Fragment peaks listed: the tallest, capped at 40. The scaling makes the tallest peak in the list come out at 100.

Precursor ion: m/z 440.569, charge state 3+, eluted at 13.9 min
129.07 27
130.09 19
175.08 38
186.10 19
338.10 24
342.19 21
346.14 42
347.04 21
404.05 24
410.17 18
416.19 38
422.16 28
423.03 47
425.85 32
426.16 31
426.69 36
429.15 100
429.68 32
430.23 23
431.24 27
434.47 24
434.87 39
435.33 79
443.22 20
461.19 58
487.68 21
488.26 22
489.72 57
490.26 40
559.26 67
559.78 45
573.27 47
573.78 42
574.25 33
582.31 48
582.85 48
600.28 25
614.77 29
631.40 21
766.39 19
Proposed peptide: GQRFTLRDGNR
Est. probability: 99%
Mods: none | Theoretical neutral mass: 1318.6854 Da | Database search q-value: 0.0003 | Species: Homo sapiens | Measured neutral mass: 1318.685 Da
Annotation: 175.08 y1 | 346.14 y3 | 461.19 y4 | 416.19 y7++ | 489.72 y8++ | 186.10 b2 | 342.19 b3 | 488.26 b8++ | 573.27 b10++ | 443.22 y4-H2O | 600.28 y5-NH3 | 434.87 precursor-H2O+++

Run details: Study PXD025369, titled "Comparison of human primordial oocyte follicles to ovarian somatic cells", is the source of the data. The sample is from Homo sapiens. Sample conditions: clinical group: ovarian surgery patients. Protease used: trypsin. The measurements used Orbitrap Eclipse as the mass spectrometer and HCD for fragmentation. Fragment masses are of low resolution, good to about 0.5 m/z.